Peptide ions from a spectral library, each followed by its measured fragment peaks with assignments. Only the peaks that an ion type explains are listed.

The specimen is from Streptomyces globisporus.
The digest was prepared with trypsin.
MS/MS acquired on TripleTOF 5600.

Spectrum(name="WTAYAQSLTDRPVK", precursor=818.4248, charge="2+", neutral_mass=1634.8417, mz=[136.077, 159.093, 260.141, 270.122, 288.134, 341.161, 343.235, 359.170, 499.340, 614.363, 674.869, 715.417, 725.378, 809.927, 828.483, 915.523, 1025.567, 1026.553, 1043.587, 1114.609, 1277.690, 1348.706, 1449.763], y=[426, 694, 206, 741, 290, 899, 157, 216, 385, 169, 273, 286, 153, 220, 290, 901, 206, 165, 563, 1000, 584, 916, 202], annotation=["Imm-Y", "Imm-W", "a2", "b2-H2O", "b2", "b3-H2O", "y3", "b3", "y4", "y5", "y12^2", "y6", "y13^2", "prec-NH3^2", "y7", "y8", "y9-H2O", "y9-NH3", "y9", "y10", "y11", "y12", "y13"])
Conf.: 0.99

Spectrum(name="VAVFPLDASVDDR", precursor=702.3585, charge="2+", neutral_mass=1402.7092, mz=[70.067, 72.083, 86.097, 120.082, 143.117, 171.114, 175.119, 183.149, 211.143, 270.184, 290.150, 318.180, 494.242, 567.774, 662.301, 777.341, 890.413, 987.475, 1134.543], y=[62, 169, 203, 134, 94, 466, 164, 83, 72, 393, 201, 43, 206, 111, 181, 177, 119, 1000, 213], annotation=["Imm-P", "Imm-V", "Imm-L/I", "Imm-F", "a2", "b2", "y1", "internal PL-CO", "internal PL", "b3", "y2", "internal AVF", "y9^2", "y10^2", "y6", "y7", "y8", "y9", "y10"])
Conf.: 0.99

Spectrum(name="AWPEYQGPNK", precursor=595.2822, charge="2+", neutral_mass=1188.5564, mz=[70.068, 84.081, 130.088, 147.113, 230.127, 258.123, 415.223, 466.729, 706.350, 835.397, 915.428, 932.437], y=[389, 407, 334, 348, 851, 1000, 425, 785, 513, 388, 205, 957], annotation=["Imm-P", "Imm-K-NH3", "y1-NH3", "y1", "a2", "b2", "y4", "y8^2", "y6", "y7", "y8-NH3", "y8"])
Conf.: 0.99